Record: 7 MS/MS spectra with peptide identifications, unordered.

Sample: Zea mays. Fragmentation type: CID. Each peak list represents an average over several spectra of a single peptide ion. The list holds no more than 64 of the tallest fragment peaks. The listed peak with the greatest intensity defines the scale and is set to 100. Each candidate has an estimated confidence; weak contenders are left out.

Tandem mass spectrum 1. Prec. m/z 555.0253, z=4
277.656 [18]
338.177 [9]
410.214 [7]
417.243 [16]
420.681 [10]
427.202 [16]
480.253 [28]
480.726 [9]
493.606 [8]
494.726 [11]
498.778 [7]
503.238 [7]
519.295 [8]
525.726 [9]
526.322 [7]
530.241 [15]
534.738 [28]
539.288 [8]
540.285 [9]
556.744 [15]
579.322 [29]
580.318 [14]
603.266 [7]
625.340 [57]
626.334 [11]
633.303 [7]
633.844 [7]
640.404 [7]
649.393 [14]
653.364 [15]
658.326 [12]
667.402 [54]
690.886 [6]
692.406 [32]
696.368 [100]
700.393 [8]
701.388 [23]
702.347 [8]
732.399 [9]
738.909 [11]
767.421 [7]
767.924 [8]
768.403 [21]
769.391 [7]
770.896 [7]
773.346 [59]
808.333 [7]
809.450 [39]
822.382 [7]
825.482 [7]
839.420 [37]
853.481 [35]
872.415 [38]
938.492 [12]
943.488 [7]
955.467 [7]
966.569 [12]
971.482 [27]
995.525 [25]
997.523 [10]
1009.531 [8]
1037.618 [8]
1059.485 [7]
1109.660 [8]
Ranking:
1. GYADTVAHHAGQAVADILHDR | 90%
Formula: C95H145N31O31
Theoretical neutral mass: 2216.0723 Da
Backbone bonds with an ion: 7 of 20
Matched peaks:
ion	m/z
y7	839.42
y6	768.40
y3	427.20
y5	653.36
y8	938.49
y4	540.29
y9	1009.53
b19-H2O++	955.47
y7-NH3	822.38
b10-H2O++	503.24

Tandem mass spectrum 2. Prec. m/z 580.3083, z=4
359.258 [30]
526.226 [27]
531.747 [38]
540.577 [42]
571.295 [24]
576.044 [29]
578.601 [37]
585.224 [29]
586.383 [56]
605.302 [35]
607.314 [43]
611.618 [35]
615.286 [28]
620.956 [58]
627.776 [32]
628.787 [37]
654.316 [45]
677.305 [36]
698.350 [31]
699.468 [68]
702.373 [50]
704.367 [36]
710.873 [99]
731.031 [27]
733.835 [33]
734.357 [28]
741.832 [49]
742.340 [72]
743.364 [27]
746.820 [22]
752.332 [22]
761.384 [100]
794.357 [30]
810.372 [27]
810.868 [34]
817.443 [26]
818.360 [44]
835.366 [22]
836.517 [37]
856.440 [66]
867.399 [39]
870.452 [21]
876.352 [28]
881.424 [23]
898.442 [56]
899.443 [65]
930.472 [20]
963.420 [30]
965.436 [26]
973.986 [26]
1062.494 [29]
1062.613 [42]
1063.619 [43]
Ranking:
1. KPFSFPGHPC(+57.02)TPEHLQVLVK | 99%
Formula: C108H164N28O27S
Theoretical neutral mass: 2317.2041 Da
Backbone bonds with an ion: 12 of 19
Matched peaks:
ion	m/z
b7	761.38
y12++	710.87
b13++ isotope	742.34
y6	699.47
y15++	856.44
b16+++	620.96
y5	586.38
b8	898.44
b13++	741.83
y9 isotope	1063.62
b5	607.31
b14+++	540.58
y9	1062.61
b11++	628.79
y7	836.52
b6	704.37
b12++	677.31
int PEHLQ	605.30
b14++ isotope	810.87
y18+++	698.35
y3	359.26
int PC(+57.02)TPE	585.22
parent-NH3++++	576.04
b14++	810.37
y15+++	571.30
b8-NH3	881.42
a8	870.45

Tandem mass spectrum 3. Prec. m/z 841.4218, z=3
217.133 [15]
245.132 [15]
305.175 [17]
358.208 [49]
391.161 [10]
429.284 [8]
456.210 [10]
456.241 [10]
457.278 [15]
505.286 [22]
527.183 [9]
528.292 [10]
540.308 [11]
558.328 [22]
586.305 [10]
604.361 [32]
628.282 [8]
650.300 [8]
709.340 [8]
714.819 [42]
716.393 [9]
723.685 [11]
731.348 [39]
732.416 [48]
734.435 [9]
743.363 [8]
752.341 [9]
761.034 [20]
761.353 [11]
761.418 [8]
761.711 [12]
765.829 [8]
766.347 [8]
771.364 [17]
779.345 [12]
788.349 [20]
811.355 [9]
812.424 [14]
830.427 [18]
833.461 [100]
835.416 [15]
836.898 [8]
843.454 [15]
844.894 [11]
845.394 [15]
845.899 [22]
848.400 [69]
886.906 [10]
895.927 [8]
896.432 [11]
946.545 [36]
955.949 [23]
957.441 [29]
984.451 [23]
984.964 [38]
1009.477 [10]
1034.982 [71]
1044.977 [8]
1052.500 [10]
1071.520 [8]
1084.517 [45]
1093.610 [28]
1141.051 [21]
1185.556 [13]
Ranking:
1. KLDASTDPELDN(+0.98)EFLTQVSIASK | 99%
Formula: C109H176N26O42
Theoretical neutral mass: 2521.2435 Da
Backbone bonds with an ion: 11 of 22
Matched peaks:
ion	m/z
y8	833.46
y7-NH3++	358.21
y7	732.42
b7	731.35
y9	946.55
y6	604.36
b9	957.44
y10	1093.61
y5	505.29
b15++ isotope	845.90
y21++	1141.05
y3	305.18
parent-H2O+++	835.42
b15++	845.39
b11	1185.56
y16++	896.43
b16-H2O++	886.91
b18++	1009.48
b10-H2O	1052.50
b8-NH3	811.36
b15-NH3++	836.90
b16++	895.93

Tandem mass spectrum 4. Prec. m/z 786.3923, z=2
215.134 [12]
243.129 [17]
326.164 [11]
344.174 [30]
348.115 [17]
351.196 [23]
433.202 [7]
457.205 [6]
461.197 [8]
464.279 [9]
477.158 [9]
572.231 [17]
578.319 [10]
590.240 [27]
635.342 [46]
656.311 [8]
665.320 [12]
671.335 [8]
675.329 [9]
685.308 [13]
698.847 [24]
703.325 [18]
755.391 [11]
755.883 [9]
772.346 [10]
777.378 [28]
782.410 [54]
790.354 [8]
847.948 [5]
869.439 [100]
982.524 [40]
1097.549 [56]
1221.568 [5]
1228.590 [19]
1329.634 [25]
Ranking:
1. LETMDLSFGNLFGK | 99%
Formula: C71H110N16O22S
Theoretical neutral mass: 1570.7701 Da
Backbone bonds with an ion: 10 of 13
Matched peaks:
ion	m/z
y8	869.44
y10	1097.55
y7	782.41
y6	635.34
y9	982.52
b3	344.17
parent-H2O++	777.38
b5	590.24
y12	1329.63
y3	351.20
y11	1228.59
b6	703.33
int TMD	348.12
b2	243.13
b5-H2O	572.23
b6-H2O	685.31
y12++	665.32
a2	215.13
b3-H2O	326.16
b7-H2O	772.35
y5	578.32
int ETMD	477.16
y4	464.28
a6	675.33
int TMDL	461.20
y12-H2O++	656.31
b7	790.35
b4-H2O	457.21
b11	1221.57

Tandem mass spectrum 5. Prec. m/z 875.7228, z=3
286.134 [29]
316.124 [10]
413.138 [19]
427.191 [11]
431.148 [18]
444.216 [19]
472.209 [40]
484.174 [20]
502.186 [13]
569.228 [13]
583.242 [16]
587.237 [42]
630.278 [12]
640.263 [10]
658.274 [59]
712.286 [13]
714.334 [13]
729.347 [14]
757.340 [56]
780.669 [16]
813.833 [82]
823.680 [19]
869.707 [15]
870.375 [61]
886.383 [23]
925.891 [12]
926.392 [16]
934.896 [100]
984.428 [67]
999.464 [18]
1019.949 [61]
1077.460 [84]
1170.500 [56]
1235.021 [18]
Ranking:
1. GVEWDAVELPSQFMENWC(+57.02)YHK | 90%
Formula: C119H165N29O35S2
Theoretical neutral mass: 2624.1464 Da
Backbone bonds with an ion: 8 of 20
Matched peaks:
ion	m/z
y14++	934.90
y17++	1077.46
y12++	813.83
y15++	984.43
y16++	1019.95
y13++	870.38
b6	658.27
y18++	1170.50
b7	757.34
b5	587.24
b4	472.21
b3	286.13
b8	886.38
a4	444.22
y19+++	823.68
int EWD-H2O	413.14
b9	999.46
int EWD	431.15
y19++	1235.02
y14-H2O++ isotope	926.39
y18+++	780.67
parent-H2O+++	869.71
a7	729.35
int EWDA	502.19
b5-H2O	569.23
y14-H2O++	925.89
a6	630.28
b6-H2O	640.26
int EW	316.12

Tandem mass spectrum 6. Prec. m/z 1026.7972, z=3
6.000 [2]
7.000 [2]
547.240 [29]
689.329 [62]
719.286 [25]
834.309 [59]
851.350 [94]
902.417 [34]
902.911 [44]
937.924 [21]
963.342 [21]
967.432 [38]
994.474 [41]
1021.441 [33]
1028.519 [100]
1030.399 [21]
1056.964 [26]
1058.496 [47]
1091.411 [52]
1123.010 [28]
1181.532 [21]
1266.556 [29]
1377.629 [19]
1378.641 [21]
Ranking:
1. KHNEVETEPLAEPAEEAIQEDGDQEDR | 90%
Formula: C126H196N36O54
Theoretical neutral mass: 3077.3698 Da
Backbone bonds with an ion: 9 of 26
Matched peaks:
ion	m/z
y15++	851.35
b12++	689.33
y7	834.31
y9	1091.41
b19++	1058.50
b16++ isotope	902.91
b18++	994.47
b8	967.43
b16++	902.42
y4	547.24
b23++	1266.56
b20++	1123.01
y6	719.29
y8	963.34
b12 isotope	1378.64
b17++	937.92
b12	1377.63

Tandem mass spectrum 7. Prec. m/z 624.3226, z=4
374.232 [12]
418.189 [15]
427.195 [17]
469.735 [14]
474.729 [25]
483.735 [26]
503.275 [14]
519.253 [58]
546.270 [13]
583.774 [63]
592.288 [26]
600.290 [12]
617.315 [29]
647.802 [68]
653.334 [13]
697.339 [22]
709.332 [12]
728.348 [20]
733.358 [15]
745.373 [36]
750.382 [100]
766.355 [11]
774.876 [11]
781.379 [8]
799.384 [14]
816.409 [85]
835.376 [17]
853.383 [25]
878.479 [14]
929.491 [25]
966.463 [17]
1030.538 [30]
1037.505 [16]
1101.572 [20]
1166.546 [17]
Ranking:
1. HLSHAYGSLAEQVATIAQNEGLGK | 99%
Formula: C108H172N32O36
Theoretical neutral mass: 2493.2612 Da
Backbone bonds with an ion: 16 of 23
Matched peaks:
ion	m/z
y8	816.41
b12++	647.80
b11++	583.77
b10++	519.25
y7	745.37
y10	1030.54
y6	617.32
b9++	483.74
y9	929.49
b8	853.38
b9-H2O++	474.73
b13++	697.34
y7-NH3	728.35
y11	1101.57
b8-H2O	835.38
b11	1166.55
b9	966.46
b8++	427.20
b10	1037.51
b8-H2O++	418.19
y5	503.28
y8-NH3	799.38
b5	546.27
y4	374.23
y6-NH3	600.29
b6	709.33
b7	766.36